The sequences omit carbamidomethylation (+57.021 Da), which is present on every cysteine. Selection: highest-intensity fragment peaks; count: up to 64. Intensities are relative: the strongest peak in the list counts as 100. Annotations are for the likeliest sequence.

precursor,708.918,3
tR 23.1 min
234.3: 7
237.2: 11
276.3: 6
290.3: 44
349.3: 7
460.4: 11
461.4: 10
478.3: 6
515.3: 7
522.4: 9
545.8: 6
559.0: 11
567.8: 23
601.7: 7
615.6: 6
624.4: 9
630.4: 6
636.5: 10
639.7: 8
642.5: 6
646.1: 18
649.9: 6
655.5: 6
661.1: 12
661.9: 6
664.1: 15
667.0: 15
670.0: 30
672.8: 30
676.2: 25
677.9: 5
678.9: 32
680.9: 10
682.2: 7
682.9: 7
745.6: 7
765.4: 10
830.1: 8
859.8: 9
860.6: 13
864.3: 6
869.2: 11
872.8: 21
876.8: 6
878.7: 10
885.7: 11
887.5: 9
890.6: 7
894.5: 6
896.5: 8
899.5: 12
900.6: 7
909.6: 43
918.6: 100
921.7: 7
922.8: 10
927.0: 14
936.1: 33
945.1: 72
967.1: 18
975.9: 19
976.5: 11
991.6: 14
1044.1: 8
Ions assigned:
y2 +DR	290.3
y5 +CAD	636.5
y6 +E	765.4
y8 +LL	991.6
y11²⁺ +HGD(k)	670.0
y13²⁺ +CC	830.1
y14²⁺ +E	894.5
y15²⁺ +T	945.1
y15³⁺	630.4
y16³⁺ +H	676.2
b2 +VH	237.2
b4²⁺ +TE	234.3
b9²⁺	567.8
b10²⁺ +L	624.4
b11²⁺ +L	680.9
b12²⁺ +E	745.6
b15²⁺ +CAD	918.6
b16²⁺ +D	975.9
b15-H2O²⁺	909.6
b16-H2O²⁺	967.1
Best match: VHTECCHGDLLECADDR with a potassium ion in place of a proton (+37.956 Da) (unlocalised)
Conf.: 0.90
Runners-up: none in contention
From protein: Albumin (ALB, P02768)
Protein positions: 265-281

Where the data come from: This sample is of Homo sapiens origin. Recorded for this sample: material: cerebrospinal fluid; clinical group: pneumococcal meningitis; time: hospital admission, before antibiotics. The digestion used trypsin. Tandem mass spectra were obtained on LTQ Orbitrap by means of CID fragmentation. Fragment masses are of low resolution, good to about 0.5 m/z.